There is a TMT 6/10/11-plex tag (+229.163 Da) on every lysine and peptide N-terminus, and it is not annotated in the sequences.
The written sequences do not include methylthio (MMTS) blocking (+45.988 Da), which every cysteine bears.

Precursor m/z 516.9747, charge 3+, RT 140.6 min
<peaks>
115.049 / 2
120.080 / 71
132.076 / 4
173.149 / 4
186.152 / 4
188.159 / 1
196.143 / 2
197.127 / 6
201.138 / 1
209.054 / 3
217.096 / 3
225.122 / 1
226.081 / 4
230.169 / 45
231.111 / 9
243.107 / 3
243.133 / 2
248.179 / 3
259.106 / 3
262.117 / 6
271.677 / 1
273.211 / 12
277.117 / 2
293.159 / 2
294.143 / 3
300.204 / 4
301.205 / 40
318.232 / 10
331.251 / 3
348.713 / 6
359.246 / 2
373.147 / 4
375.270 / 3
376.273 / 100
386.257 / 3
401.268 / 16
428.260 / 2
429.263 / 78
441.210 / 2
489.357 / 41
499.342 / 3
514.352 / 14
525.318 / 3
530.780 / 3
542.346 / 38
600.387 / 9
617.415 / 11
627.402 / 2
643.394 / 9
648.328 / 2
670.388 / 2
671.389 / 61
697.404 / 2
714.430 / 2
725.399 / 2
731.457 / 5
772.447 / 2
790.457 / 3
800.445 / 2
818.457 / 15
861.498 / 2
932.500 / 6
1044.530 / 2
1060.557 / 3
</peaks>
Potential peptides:
#1 AQLEFNQIK (very strong)
Modified residues: only the fixed ones | Mass error: -3.5 ppm | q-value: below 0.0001 | Precursor neutral mass: 1547.902 Da
Peak annotations: 120.080 is imm(F); 225.122 is int(LE-H2O); 230.169 is intact tag; 243.107 is int(NQ); 243.133 is int(LE); 259.106 is int(EF-H2O); 262.117 is int(FN); 273.211 is a1; 277.117 is int(EF); 301.205 is b1; 359.246 is y1-NH3; 376.273 is y1; 401.268 is a2; 429.263 is b2; 489.357 is y2; 514.352 is a3; 525.318 is b3-NH3; 542.346 is b3; 600.387 is y3-NH3; 617.415 is y3; 643.394 is a4; 671.389 is b4; 714.430 is y4-NH3; 731.457 is y4; 790.457 is a5; 800.445 is b5-H2O; 818.457 is b5; 861.498 is y5-NH3; 932.500 is b6; 1060.557 is b7

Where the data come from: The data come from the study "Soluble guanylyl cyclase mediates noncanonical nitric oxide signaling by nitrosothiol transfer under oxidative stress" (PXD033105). The study's record names Mus musculus and Rattus norvegicus. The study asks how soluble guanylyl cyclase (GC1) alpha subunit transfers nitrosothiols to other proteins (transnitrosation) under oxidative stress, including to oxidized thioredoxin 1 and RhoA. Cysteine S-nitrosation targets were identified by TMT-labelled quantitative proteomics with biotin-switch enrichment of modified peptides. Proteins digested with trypsin, TMT 10-plex labelled, pooled, high-pH RP fractionated; biotinylated (formerly S-nitrosated) peptides enriched by avidin affinity; nano-LC C18 on Orbitrap, data-dependent CID MS/MS. The enzyme used for digestion was trypsin. The peptides were measured on Q Exactive HF.